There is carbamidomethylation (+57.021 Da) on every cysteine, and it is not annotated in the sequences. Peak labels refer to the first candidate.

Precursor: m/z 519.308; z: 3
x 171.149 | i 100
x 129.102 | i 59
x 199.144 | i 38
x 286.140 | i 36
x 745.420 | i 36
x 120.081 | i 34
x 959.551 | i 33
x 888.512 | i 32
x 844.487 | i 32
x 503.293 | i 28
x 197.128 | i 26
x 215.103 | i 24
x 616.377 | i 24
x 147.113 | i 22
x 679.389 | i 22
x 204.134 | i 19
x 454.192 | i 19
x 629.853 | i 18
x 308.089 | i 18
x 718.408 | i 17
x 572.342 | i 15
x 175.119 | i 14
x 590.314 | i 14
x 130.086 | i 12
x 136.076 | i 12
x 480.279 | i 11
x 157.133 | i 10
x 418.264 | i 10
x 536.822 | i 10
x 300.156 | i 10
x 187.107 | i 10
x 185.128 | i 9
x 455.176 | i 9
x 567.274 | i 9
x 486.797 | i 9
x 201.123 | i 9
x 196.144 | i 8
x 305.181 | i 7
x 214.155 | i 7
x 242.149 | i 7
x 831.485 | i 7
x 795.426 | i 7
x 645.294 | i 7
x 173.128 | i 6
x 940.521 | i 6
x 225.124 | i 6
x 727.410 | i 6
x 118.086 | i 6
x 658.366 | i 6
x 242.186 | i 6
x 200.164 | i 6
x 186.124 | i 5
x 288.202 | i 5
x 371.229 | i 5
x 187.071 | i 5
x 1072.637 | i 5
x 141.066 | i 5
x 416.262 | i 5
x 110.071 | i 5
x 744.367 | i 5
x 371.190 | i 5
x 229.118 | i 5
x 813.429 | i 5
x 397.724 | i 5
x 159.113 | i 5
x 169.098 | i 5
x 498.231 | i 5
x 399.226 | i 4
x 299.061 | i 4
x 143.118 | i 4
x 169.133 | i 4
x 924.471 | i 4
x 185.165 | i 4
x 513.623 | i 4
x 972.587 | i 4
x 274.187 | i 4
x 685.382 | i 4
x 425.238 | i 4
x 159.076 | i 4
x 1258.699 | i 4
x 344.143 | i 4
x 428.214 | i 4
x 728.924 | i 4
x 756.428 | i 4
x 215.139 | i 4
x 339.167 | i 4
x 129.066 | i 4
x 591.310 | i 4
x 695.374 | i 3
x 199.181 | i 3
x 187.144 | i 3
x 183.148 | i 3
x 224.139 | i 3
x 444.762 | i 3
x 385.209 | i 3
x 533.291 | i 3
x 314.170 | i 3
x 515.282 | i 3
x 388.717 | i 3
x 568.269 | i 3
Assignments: 147.113 y1 | 204.134 y2 | 305.181 y3 | 418.264 y4 | 533.291 y5 | 590.314 y6 | 718.408 y7 | 888.512 y9 | 444.762 y9^2 | 959.551 y10 | 480.279 y10^2 | 1072.637 y11 | 536.822 y11^2 | 572.342 y12^2 | 1258.699 y13 | 629.853 y13^2 | 679.389 y14^2 | 728.924 y15^2 | 199.144 b2 | 129.102 y1-H2O | 130.086 y1-NH3 | 186.124 y2-H2O | 187.107 y2-NH3 | 201.123 y4-NH3^2 | 515.282 y5-H2O | 171.149 a2 | 286.140 int VDA | 300.156 int DAL | 314.170 int VVD | 371.190 int DALA | 385.209 int VVDA | 399.226 int VDAL
Shortlist:
- VVVDALAGLKGDLTGK, almost certain, 99%
Mods: none
Calculated mass: 1554.8981 Da
Share of listed intensity explained: 49%
Backbone bonds with an ion: 14 of 15
From protein: Creatine kinase U-type, mitochondrial (ckmt1, Q7ZUN7)
Another precursor seems to contribute: QLDDLKVELSQLR (3+), giving 175.119 y1 | 242.149 b2 | 288.202 y2 | 416.262 y3 | 503.293 y4 | 616.377 y5 | 745.420 y6 | 844.487 y7 | 972.587 y8

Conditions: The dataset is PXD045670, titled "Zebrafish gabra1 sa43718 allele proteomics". The origin of the sample is Danio rerio. Proteomics of whole brain homogenates from zebrafish larvae carrying the gabra1 sa43718 nonsense allele compared with wildtype siblings. Pools of nine brains per genotype with two biological replicates were analysed to find proteins with abnormal expression after loss of gabra1 function. Sample details: material: whole brain homogenate. Enzyme used for proteolysis: trypsin. Instrument of acquisition: Q Exactive.